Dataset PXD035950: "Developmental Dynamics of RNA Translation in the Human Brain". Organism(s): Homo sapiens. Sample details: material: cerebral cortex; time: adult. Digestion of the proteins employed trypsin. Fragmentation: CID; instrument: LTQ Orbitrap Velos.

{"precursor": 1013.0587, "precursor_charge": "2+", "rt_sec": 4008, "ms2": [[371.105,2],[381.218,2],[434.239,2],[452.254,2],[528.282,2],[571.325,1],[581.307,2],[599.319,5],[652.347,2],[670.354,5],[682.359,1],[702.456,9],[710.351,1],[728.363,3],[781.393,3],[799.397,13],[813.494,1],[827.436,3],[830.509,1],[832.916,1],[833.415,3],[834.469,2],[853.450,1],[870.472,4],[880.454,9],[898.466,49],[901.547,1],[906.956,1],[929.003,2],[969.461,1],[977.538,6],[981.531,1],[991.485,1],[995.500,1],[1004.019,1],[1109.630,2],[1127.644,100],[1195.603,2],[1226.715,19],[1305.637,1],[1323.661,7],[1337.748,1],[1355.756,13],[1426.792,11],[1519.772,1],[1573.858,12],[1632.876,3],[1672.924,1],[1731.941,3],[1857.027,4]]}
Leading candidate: APPSVFAEVPQ(deam)AQPVLVFK
Match confidence: 95%
Lower-ranked matches: none found
Modified residues: deamidation on Q11; Theoretical neutral mass: 2024.0983 Da; Matched intensity: 92%
Fragment ions: b5-H2O 434.24 | b5 452.25 | int. PPSVF 528.28 | a6 571.33 | b6-H2O 581.31 | b6 599.32 | b7-H2O 652.35 | b7 670.35 | y6 702.46 | b8-H2O 781.39 | b8 799.40 | y7-NH3 813.49 | y7 830.51 | a9 870.47 | b9-H2O 880.45 | b9 898.47 | y8 901.55 | y17²⁺ 929.00 | y18²⁺ 977.54 | y10 1127.64 | b12 1195.60 | y11 1226.72 | b13-H2O 1305.64 | b13 1323.66 | y12-H2O 1337.75 | y12 1355.76 | y13 1426.79 | b15 1519.77 | y14 1573.86 | b16 1632.88 | y15 1672.92 | b17 1731.94 | y17 1857.03